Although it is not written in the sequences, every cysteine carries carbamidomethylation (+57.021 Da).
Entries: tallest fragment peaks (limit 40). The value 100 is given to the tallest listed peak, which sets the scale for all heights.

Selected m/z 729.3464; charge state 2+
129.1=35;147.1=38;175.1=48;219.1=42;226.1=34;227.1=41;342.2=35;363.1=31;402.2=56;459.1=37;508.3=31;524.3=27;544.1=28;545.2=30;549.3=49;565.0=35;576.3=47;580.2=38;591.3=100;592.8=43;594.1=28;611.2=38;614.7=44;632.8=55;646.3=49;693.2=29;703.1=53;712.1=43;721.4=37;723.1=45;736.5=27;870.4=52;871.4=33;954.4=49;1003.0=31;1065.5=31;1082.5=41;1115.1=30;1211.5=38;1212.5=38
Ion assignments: [(175.1, "y1 +R"), (402.2, "y3 +LN"), (549.3, "y4 +F"), (954.4, "y7 +QNY"), (1082.5, "y8 +Q"), (1211.5, "y9 +E"), (219.1, "a2")]
Assignment: M[Oxidation]VEQQNYFLNR - 0.99
Chemical formula: C63H96N18O20S; Protein's organism: Trichodesmium erythraeum; Precursor neutral mass: 1456.678 Da; Residues whose order the peaks leave open: M1-V2, Q5-Y7, L9-N10

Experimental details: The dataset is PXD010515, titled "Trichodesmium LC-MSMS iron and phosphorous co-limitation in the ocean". Source species: Trichodesmium erythraeum IMS101. Experimental condition: strain: IMS101. Proteins were cut into peptides with trypsin. MS instrument: Orbitrap Fusion. Fragments were measured at unit resolution, so match them within 0.5 m/z.